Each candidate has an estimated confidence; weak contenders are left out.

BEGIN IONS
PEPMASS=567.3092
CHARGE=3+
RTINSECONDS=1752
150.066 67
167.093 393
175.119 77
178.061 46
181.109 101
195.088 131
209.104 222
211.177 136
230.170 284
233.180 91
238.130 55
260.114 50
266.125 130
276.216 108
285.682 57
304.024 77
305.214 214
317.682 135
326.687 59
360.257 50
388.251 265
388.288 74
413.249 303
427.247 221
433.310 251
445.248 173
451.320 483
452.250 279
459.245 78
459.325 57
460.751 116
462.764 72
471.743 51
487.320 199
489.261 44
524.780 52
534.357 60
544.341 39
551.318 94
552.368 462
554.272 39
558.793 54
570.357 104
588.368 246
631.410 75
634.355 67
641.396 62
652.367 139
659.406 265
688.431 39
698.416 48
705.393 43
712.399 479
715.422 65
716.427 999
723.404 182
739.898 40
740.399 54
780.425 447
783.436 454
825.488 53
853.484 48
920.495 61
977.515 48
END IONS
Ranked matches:
1. [TMTpro]-M[Oxidation]VTAGHAC[Carbamidomethyl]TK[TMTpro] (99%)
Chemical formula: C59[13C]14H124N16[15N]4O21S2; Intensity explained: 60%; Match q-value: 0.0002; Protein's organism: Rattus norvegicus
Fragment annotation: 451.320 y_1; 552.368 y_2; 712.399 y_3; 783.436 y_4; 920.495 y_5; 460.751 y_5 2+; 977.515 y_6; 489.261 y_6 2+; 524.780 y_7 2+; 452.250 b_1; 551.318 b_2; 652.367 b_3; 723.404 b_4; 780.425 b_5; 459.245 b_6 2+; 433.310 y_1-H2O; 534.357 y_2-H2O; 487.320 b_2-CH4SO; 588.368 b_3-CH4SO; 634.355 b_3-H2O; 659.406 b_4-CH4SO; 705.393 b_4-H2O; 716.427 b_5-CH4SO; 853.484 b_6-CH4SO; 266.125 int AGH; 305.214 whole tag

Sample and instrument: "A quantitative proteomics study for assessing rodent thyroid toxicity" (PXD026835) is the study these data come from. Source species: Rattus norvegicus. Conditions of this sample: strain: Wistar (RjHan:WI), male; material: liver; fraction: 1. Digest: trypsin. These are HCD spectra acquired on Q Exactive HF.